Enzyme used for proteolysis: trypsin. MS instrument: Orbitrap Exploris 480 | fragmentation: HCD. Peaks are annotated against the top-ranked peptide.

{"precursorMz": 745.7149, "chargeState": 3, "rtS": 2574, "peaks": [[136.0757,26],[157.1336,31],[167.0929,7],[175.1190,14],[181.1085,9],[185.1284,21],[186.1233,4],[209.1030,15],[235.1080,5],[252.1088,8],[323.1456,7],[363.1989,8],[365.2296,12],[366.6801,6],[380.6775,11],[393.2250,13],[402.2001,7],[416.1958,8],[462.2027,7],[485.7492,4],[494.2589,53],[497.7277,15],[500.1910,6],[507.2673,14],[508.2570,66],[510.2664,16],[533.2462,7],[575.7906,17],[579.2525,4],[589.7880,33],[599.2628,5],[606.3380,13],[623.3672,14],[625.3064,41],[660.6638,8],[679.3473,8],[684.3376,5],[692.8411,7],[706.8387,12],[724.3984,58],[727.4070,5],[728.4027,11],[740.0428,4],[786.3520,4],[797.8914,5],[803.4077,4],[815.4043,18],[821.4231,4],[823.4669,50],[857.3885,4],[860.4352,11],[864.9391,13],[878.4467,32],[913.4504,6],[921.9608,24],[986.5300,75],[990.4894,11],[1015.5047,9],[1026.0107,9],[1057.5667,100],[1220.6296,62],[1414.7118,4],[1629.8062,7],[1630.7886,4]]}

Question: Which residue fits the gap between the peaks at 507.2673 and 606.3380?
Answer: Observed 99.0707, residue mass 99.0684, matched to valine (V).

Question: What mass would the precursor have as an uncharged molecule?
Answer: The neutral mass is 2234.123 Da, from (m/z − 1.00728) × 3.

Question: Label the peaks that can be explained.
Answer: 175.1190 (y1); 363.1989 (y3); 510.2664 (y4); 724.3984 (y6); 823.4669 (y7); 986.5300 (y8); 1057.5667 (y9); 1220.6296 (y10); 679.3473 (y11++); 1414.7118 (y12); 1629.8062 (y15); 815.4043 (y15++); 864.9391 (y16++); 921.9608 (y17++); 990.4894 (y18++); 660.6638 (y18+++); 1026.0107 (y19++); 684.3376 (y19+++); 185.1284 (b2); 393.2250 (b4); 507.2673 (b5); 606.3380 (b6); 821.4231 (b9); 878.4467 (b10); 1015.5047 (b11); 508.2570 (b11++); 589.7880 (b12++); 625.3064 (b13++); 706.8387 (b14++); 913.4504 (y17-NH3++); 803.4077 (b9-H2O); 860.4352 (b10-H2O); 797.8914 (b16-H2O++); 157.1336 (a2); 365.2296 (a4); 740.0428 (p-NH3+++); 181.1085 (int. AH-CO); 209.1030 (int. AH); 235.1080 (int. YA); 252.1088 (int. HN); 323.1456 (int. AHN); 136.0757 (imm Y)

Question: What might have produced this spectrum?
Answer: ALAHNVGGTGHYAYVTLFSTR (confidence 99%)